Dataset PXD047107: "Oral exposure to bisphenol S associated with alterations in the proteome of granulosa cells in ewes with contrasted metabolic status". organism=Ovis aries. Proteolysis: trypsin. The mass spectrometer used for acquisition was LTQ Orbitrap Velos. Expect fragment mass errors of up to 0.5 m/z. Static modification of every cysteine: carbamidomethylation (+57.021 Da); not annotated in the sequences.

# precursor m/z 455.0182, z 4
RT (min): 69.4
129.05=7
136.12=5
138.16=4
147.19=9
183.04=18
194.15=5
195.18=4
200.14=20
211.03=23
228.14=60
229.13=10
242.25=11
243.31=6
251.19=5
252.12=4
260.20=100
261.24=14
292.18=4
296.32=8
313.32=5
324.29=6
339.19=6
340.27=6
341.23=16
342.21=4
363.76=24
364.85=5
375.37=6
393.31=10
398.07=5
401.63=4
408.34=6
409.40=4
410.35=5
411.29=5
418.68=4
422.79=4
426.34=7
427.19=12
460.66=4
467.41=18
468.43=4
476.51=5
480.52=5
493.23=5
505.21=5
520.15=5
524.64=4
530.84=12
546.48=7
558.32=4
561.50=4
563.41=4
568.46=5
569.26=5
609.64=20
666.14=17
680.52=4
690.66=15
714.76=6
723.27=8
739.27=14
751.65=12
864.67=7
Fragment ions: 147.19 -> y1 +K | 260.20 -> y2 +L | 375.37 -> y3 +D | 363.76 -> y6(2+) +LHT | 690.66 -> y12(2+) | 739.27 -> y13(2+) +P | 530.84 -> y14(3+) +L | 228.14 -> b2 +LN | 341.23 -> b3 +L | 546.48 -> b10(2+) | 242.25 -> y2-H2O | 211.03 -> b2-NH3 | 200.14 -> a2 | 313.32 -> a3
Top hit: LNLPPLKLSDLHTDLK
Chance of being right: 0.99
Close rivals: none
PTMs: none
Calculated monoisotopic mass: 1816.0458 Da
Precursor error: -1.2 ppm
Share of listed intensity explained: 49%
Backbone bonds with an ion: 7 of 15
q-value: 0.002
Measured neutral mass: 1816.044 Da
Order not fixed by the main ion series: L1-N2, P5-D10, L11-T13